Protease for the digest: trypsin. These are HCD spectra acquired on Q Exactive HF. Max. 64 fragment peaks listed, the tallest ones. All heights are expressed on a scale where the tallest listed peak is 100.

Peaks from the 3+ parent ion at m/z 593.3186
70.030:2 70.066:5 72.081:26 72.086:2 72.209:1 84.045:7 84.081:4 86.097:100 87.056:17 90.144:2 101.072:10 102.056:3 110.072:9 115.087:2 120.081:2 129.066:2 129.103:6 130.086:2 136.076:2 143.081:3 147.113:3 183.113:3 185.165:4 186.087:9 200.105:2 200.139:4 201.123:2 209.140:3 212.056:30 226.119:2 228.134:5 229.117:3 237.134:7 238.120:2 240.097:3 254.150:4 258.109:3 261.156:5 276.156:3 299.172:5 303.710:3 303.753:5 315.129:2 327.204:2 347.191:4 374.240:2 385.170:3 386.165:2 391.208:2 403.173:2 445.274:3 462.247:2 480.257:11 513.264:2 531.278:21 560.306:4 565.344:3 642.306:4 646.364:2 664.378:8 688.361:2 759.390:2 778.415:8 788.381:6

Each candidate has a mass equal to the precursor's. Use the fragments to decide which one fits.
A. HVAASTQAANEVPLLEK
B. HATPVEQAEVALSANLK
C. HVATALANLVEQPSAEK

Answer: C
Matched b and y ion counts: 3 for A, 3 for B and 10 for C.

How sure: 99%
Peak assignments: 147.113 y1 | 276.156 y2 | 347.191 y3 | 531.278 y5 | 788.381 y7 | 237.134 b2 | 480.257 b5 | 664.378 b7 | 778.415 b8 | 560.306 b11(2+) | 129.103 y1-18 | 130.086 y1-17 | 513.264 y5-18 | 642.306 y6-17 | 391.208 b4-18 | 462.247 b5-18 | 646.364 b7-18 | 209.140 a2 | 186.087 int(AN) | 200.139 int(NL-28) | 201.123 int(VE-28) | 226.119 int(QP) | 228.134 int(NL) | 229.117 int(VE) | 240.097 int(EQ-18) | 258.109 int(EQ) | 299.172 int(LAN) | 327.204 int(NLV) | 385.170 int(PSAE) | 70.066 immonium P | 72.081 immonium V | 84.045 immonium E-18 | 84.081 immonium K-17 | 86.097 immonium L/I | 87.056 immonium N | 101.072 immonium Q | 102.056 immonium E | 110.072 immonium H